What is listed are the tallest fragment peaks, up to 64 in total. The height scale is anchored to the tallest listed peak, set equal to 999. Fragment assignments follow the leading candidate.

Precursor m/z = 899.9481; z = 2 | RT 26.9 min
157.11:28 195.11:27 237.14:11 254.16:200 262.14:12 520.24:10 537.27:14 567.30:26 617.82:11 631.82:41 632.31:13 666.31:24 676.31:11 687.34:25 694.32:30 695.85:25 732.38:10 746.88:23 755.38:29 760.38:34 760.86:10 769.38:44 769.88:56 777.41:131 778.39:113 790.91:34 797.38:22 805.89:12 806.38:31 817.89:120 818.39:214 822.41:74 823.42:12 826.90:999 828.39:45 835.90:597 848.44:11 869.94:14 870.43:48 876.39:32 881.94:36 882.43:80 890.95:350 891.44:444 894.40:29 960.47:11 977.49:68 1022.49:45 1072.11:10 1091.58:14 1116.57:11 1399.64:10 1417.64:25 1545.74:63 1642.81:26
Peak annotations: 237.14 (b2-NH3+) | 254.16 (b2+) | 262.14 (y2+) | 520.24 (y4-NH3+) | 537.27 (y4+) | 567.30 (b10++) | 631.82 (b11++) | 666.31 (y5+) | 687.34 (b12-NH3++) | 695.85 (b12++) | 760.38 (b7-NH3+) | 760.86 (b13-NH3++) | 769.38 (b13++) | 769.88 (b13++ iso1) | 777.41 (b7+) | 817.89 (b14-H2O++) | 818.39 (b14-NH3++) | 822.41 (y6+) | 826.90 (b14++) | 848.44 (b8+) | 890.95 (p-H2O++) | 891.44 (p-NH3++) | 960.47 (b9-NH3+) | 977.49 (b9+) | 1022.49 (y8+) | 1116.57 (b10-NH3+) | 1545.74 (y13+) | 1642.81 (y14+)
Possible sequences:
#1 RPGHSLEAEREQFDK (high)
Modified residues: none
Cleavages seen: 10 of 14
Protein: Huntingtin-interacting protein 1-related protein (HIP1R, O75146)
Organism: Homo sapiens
Observed mass: 1797.882 Da

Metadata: The sample was prepared from Homo sapiens. Protein cleavage by trypsin. For these spectra the fragmentation method was HCD.